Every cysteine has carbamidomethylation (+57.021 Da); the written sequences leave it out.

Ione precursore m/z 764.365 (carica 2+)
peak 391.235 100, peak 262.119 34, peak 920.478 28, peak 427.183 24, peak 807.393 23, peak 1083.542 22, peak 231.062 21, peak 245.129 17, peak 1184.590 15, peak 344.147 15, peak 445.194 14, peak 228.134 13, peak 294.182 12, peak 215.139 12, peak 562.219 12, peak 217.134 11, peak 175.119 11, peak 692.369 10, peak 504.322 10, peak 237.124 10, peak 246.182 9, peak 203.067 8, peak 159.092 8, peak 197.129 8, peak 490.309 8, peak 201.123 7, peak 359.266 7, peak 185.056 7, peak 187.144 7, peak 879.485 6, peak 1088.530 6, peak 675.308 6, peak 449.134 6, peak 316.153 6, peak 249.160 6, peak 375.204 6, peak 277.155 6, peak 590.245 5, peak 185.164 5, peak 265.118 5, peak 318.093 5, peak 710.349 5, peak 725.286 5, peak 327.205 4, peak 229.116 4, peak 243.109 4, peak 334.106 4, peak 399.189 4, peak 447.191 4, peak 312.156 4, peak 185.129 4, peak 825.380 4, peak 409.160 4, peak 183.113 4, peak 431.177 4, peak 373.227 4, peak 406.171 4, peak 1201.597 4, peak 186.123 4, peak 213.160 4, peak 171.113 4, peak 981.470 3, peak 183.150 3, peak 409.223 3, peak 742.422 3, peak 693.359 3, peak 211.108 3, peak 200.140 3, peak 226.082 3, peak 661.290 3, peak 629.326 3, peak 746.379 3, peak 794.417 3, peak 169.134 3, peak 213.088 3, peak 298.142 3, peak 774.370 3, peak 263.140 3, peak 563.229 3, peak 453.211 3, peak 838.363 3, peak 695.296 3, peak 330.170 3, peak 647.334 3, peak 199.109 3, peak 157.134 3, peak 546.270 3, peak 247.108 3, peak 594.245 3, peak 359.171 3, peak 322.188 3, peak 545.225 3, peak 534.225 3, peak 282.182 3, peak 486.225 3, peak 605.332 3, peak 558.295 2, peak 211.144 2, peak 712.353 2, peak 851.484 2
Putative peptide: DDLTYLDSDMLVK
Est. probability: 0.99
Alternatives: none close
PTMs: none
Formula: C66H106N14O25S
Calculated mass: 1526.7174 Da
Explained intensity: 32%
Observed mass: 1526.715 Da
Order not shown by the fragments: V12-K13
Peak labels:
| m/z | ion |
|---|---|
| 246.18 | y2 |
| 359.27 | y3 |
| 490.31 | y4 |
| 605.33 | y5 |
| 692.37 | y6 |
| 807.39 | y7 |
| 920.48 | y8 |
| 1083.54 | y9 |
| 1184.59 | y10 |
| 231.06 | b2 |
| 344.15 | b3 |
| 445.19 | b4 |
| 427.18 | b4-H2O |
| 590.25 | b5-H2O |
| 203.07 | a2 |
| 316.15 | a3 |
| 318.09 | DSD internal |
| 334.11 | SDM internal |
| 431.18 | LDSD internal |
| 447.19 | SDML internal |
| 449.13 | DSDM internal |

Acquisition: The analysed material came from Bombyx mori. The sample: material: whole animal; time: egg, freshly laid (white); stage: egg. Digestion: trypsin. Spectra were recorded on Orbitrap Exploris 480 using HCD fragmentation.